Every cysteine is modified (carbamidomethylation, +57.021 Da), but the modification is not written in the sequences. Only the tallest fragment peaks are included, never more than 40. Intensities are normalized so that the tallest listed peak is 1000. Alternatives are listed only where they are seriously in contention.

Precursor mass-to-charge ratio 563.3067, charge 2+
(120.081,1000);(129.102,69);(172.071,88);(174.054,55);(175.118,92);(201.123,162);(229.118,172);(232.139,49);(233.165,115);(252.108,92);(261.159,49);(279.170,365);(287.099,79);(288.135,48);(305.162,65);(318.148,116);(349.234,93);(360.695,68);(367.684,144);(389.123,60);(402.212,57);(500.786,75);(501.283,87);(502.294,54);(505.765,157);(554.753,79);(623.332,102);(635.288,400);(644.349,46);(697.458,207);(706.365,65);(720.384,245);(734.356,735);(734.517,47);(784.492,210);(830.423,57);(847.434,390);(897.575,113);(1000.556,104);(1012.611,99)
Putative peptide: HNPTANVLFL - low
Observed mass: 1124.599 Da
Peaks accounted for:
(120.081,1000) F immonium;(129.102,69) unassigned;(172.071,88) unassigned;(174.054,55) unassigned;(175.118,92) unassigned;(201.123,162) unassigned;(229.118,172) unassigned;(232.139,49) unassigned;(233.165,115) unassigned;(252.108,92) b2+;(261.159,49) y2-H2O+;(279.170,365) y2+;(287.099,79) unassigned;(288.135,48) unassigned;(305.162,65) unassigned;(318.148,116) b6++;(349.234,93) unassigned;(360.695,68) unassigned;(367.684,144) b7++;(389.123,60) unassigned;(402.212,57) unassigned;(500.786,75) unassigned;(501.283,87) unassigned;(502.294,54) unassigned;(505.765,157) unassigned;(554.753,79) unassigned;(623.332,102) unassigned;(635.288,400) b6+;(644.349,46) unassigned;(697.458,207) unassigned;(706.365,65) a7+;(720.384,245) unassigned;(734.356,735) b7+;(734.517,47) unassigned;(784.492,210) unassigned;(830.423,57) unassigned;(847.434,390) b8+;(897.575,113) unassigned;(1000.556,104) unassigned;(1012.611,99) unassigned

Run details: The analysed material came from Cricetulus griseus. Experimental condition: strain: CHO-K1 (monoclonal antibody producing); material: cells; medium: SFM-II; treatment: temperature shift to 31 °C. Protease for the digest: trypsin. Spectra were recorded on Orbitrap Eclipse using HCD fragmentation.